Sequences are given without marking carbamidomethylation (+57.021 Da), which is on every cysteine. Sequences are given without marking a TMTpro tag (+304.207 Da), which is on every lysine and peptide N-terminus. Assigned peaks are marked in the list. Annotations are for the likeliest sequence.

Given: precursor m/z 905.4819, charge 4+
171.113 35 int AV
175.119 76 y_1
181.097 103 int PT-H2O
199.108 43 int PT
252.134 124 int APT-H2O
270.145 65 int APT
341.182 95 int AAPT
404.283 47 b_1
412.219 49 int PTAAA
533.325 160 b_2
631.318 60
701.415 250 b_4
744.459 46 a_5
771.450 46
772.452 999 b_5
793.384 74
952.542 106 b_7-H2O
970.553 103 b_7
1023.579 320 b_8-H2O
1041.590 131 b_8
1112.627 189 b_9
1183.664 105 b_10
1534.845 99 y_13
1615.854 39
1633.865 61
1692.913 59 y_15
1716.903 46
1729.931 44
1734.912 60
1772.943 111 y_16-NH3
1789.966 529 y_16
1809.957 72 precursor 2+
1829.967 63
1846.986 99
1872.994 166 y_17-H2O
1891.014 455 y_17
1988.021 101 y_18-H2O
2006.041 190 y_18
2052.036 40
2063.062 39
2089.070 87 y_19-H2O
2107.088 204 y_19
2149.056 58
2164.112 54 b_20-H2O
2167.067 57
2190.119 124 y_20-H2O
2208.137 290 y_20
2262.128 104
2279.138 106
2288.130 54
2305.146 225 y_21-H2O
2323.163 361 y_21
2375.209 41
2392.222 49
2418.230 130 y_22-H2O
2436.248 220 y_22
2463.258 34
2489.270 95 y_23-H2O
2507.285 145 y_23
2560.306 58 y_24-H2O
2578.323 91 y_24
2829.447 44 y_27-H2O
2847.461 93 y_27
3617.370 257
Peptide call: VEPAAPTAAALDTTDTPGTPAVTEQVRPRPER
Posterior probability: 0.99
Elemental formula: C149[13C]7H257N43[15N]2O53
Theoretical neutral mass: 3617.8974 Da
Precursor error: +0.3 ppm
Backbone bonds with an ion: 17 of 31
Residues the ladder does not order: P3-A4, P6-T7, G18-T19, P20-E31

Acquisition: The origin of the sample is Rattus norvegicus. Experimental condition: material: hippocampus; time: young adult (8 weeks old at start); tmt mix: ethanol gavage and water gavage rats; fraction: 14. Enzyme used for proteolysis: trypsin. The data come from Q Exactive HF.